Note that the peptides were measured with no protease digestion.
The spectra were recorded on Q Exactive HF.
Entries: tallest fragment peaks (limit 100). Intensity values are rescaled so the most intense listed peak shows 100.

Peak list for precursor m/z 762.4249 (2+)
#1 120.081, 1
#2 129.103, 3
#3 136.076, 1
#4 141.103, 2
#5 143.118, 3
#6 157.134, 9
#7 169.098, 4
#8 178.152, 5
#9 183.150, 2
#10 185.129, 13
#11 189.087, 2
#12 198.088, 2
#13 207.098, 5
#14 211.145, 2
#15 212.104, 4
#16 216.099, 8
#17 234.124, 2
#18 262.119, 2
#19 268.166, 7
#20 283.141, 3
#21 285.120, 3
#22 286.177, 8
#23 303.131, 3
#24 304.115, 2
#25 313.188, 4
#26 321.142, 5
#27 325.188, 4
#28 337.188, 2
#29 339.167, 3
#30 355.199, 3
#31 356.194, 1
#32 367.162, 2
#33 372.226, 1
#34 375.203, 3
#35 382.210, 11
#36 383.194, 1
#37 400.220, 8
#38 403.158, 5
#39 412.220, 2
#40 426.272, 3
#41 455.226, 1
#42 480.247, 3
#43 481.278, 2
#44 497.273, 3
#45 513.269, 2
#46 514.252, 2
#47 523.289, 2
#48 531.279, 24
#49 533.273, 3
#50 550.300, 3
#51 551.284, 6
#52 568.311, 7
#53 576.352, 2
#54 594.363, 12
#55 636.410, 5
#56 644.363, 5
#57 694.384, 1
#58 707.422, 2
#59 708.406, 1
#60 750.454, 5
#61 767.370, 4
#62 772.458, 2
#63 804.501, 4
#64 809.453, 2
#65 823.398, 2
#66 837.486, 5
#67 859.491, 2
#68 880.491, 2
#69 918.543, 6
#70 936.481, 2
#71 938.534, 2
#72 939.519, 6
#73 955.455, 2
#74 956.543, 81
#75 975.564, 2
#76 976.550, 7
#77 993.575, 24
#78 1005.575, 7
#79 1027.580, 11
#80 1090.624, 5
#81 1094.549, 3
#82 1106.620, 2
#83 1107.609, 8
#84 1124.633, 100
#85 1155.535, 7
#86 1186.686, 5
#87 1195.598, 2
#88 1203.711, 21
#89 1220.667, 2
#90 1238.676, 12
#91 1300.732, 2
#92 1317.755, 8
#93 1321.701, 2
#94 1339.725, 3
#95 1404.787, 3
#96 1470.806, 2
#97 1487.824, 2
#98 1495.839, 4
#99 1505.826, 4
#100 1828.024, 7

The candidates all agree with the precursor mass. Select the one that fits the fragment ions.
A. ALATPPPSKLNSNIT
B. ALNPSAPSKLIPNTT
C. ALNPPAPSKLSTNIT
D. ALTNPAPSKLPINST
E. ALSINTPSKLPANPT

(D)
b and y ions with a match: 4 for A, 3 for B, 3 for C, 22 for D and 3 for E.

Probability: 99%
Peaks accounted for: y11 at 1124.633, y9 at 956.543, y5 at 531.279, b10 at 993.575, b12 at 1203.711, b2 at 185.129, internal PAPSKL at 594.363, y12 at 1238.676, y10 at 1027.580, b4-18 at 382.210, a2 at 157.134, internal TN at 216.099, b3 at 286.177, b13 at 1317.755, y11-17 at 1107.609, b4 at 400.220, b10-17 at 976.550, b6 at 568.311, b3-18 at 268.166, b6-17 at 551.284, y9-17 at 939.519, b12-17 at 1186.686, y6 at 644.363, b11 at 1090.624, y3 at 321.142, y2 at 207.098, internal PSKLPI at 636.410, internal PA at 169.098, internal PSK at 313.188, internal PIN at 325.188, internal NP at 212.104, y3-18 at 303.131, y13 at 1339.725, b5-17 at 480.247, internal PSKL at 426.272, b6-18 at 550.300, internal NPA at 283.141, b14 at 1404.787, b5 at 497.273, y9-18 at 938.534, y5-17 at 514.252, y12-18 at 1220.667, b13-17 at 1300.732, internal PINS at 412.220, internal TN-18 at 198.088, y8 at 859.491, internal PAPSK at 481.278, b9 at 880.491, b10-18 at 975.564, internal PA-28 at 141.103, y2-18 at 189.087, internal LP-28 at 183.150, y11-18 at 1106.620, y3-17 at 304.115, internal LP at 211.145, y7 at 772.458, y5-18 at 513.269, b4-17 at 383.194, a4 at 372.226, b14-17^2 at 694.384